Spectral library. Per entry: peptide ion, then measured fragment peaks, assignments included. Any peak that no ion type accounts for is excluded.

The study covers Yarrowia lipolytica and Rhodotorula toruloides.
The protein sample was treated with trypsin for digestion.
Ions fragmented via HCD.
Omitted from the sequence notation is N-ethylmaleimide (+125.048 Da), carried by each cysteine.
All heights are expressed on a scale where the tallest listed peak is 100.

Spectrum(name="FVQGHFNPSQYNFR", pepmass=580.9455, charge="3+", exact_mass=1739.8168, MZ=[110.070, 120.080, 136.074, 185.091, 195.087, 219.148, 247.143, 322.185, 323.144, 399.178, 415.702, 436.229, 447.711, 456.217, 498.743, 569.281, 599.292, 655.302, 683.817, 716.349, 727.350, 738.841, 739.335, 747.846, 797.376, 802.401, 814.378, 830.393, 911.434, 1025.475, 1172.537], rel_int=[14, 96, 9, 6, 7, 100, 19, 7, 15, 7, 7, 20, 6, 25, 6, 10, 54, 21, 16, 12, 84, 38, 47, 56, 31, 9, 30, 58, 72, 31, 28], ion=["H immonium", "F immonium", "Y immonium", "PS internal", "GH internal", "a(2)", "b(2)", "y(2)", "QGH internal", "y(6)-NH3++", "b(7)++", "y(3)", "y(7)-NH3++", "y(7)++", "b(9)-H2O++", "b(5)", "y(4)", "y(10)++", "y(11)++", "b(6)", "y(5)", "y(12)-H2O++", "y(12)-NH3++", "y(12)++", "y(13)++", "a(7)", "y(6)", "b(7)", "y(7)", "y(8)", "y(9)"])
Conf.: 99%

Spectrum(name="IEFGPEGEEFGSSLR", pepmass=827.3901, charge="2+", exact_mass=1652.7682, MZ=[175.118, 215.139, 243.132, 519.289, 604.281, 632.793, 666.356, 706.330, 795.396, 981.466, 1207.556, 1264.578, 1411.651], rel_int=[21, 35, 48, 21, 100, 60, 27, 65, 34, 92, 73, 68, 49], ion=["y(1)", "a(2)", "b(2)", "y(5)", "y(11)++", "y(12)++", "y(6)", "y(13)++", "y(7)", "y(9)", "y(11)", "y(12)", "y(13)"])
Conf.: 99%

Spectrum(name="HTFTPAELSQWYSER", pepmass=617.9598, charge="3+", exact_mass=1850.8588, MZ=[110.071, 120.080, 136.075, 159.091, 175.118, 216.096, 239.113, 391.194, 425.693, 469.214, 483.737, 487.234, 554.255, 640.812, 655.321, 740.334, 766.346, 784.361, 851.370, 868.392, 897.445, 955.426, 1068.503, 1112.548], rel_int=[14, 21, 16, 36, 18, 10, 12, 24, 13, 10, 10, 35, 48, 9, 30, 100, 20, 81, 13, 38, 16, 73, 11, 22], ion=["H immonium", "F immonium", "Y immonium", "W immonium", "y(1)", "SQ internal", "b(2)", "y(3)", "y(6)-H2O++", "b(4)-H2O", "b(9)-H2O++", "b(4)", "y(4)", "b(11)-H2O++", "b(6)", "y(5)", "b(7)-H2O", "b(7)", "y(6)-NH3", "y(6)", "b(8)", "y(7)", "y(8)", "b(10)"])
Conf.: 99%